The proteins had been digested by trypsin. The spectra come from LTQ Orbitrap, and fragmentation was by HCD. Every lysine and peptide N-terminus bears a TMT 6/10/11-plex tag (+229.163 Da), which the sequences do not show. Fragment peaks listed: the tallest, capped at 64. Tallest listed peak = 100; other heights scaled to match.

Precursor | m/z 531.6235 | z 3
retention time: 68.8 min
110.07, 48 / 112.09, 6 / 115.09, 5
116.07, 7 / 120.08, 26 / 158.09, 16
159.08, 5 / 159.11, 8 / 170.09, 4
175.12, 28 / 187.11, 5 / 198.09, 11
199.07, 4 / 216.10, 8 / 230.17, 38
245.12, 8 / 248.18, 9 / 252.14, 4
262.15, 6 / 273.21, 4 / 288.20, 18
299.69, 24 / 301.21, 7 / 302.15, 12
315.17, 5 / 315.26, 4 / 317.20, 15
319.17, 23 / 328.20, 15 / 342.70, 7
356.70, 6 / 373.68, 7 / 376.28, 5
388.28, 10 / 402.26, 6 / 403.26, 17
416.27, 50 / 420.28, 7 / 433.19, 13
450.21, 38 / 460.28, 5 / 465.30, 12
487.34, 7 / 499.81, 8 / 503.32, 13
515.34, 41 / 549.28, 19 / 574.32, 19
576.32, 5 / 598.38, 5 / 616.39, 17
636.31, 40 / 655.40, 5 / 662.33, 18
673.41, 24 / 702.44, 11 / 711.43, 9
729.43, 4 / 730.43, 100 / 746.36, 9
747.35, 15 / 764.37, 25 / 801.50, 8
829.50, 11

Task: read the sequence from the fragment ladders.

Precursor at m/z 531.6235 and 3+, hence neutral mass 1591.849 Da.

y ions in order from the C-terminus, measured from water plus a proton (19.018):
y1 175.12: +156.10 = R
y2 262.15: +87.03 = S
y3 319.17: +57.02 = G
y4 450.21: +131.04 = M
y5 549.28: +99.07 = V
y6 636.31: +87.03 = S
y7 764.37: +128.06 = Q
Taking the last y ion from MH+ leaves 828.49 = unidentified residues

b ions read from the N-terminal end; the starting point is a proton (1.007):
b1 317.20: +316.19 = S with the terminal +229.16
b2 416.27: +99.07 = V
b3 515.34: +99.07 = V
b4 616.39: +101.05 = T
b5 673.41: +57.02 = G
b6 730.43: +57.02 = G
b7 829.50: +99.07 = V

Record: peptide SVVTGGVQSVMGSR, matched; mass 1591.855 Da, calculated.

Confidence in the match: 90%
Explained peaks:
112.09 → imm(R-NH3)
158.09 → y(1)-NH3
159.08 → internal TG
159.11 → internal SV-CO
175.12 → y(1)
187.11 → internal SV
198.09 → internal QS-H2O
216.10 → internal QS
230.17 → whole tag
245.12 → y(2)-NH3
262.15 → y(2)
302.15 → y(3)-NH3
315.17 → internal VQS
317.20 → b(1)
319.17 → y(3)
373.68 → y(7)-H2O^2
388.28 → a(2)
416.27 → b(2)
433.19 → y(4)-NH3
450.21 → y(4)
487.34 → a(3)
515.34 → b(3)
549.28 → y(5)
598.38 → b(4)-H2O
616.39 → b(4)
636.31 → y(6)
655.40 → b(5)-H2O
673.41 → b(5)
702.44 → a(6)
730.43 → b(6)
746.36 → y(7)-H2O
747.35 → y(7)-NH3
764.37 → y(7)
801.50 → a(7)
829.50 → b(7)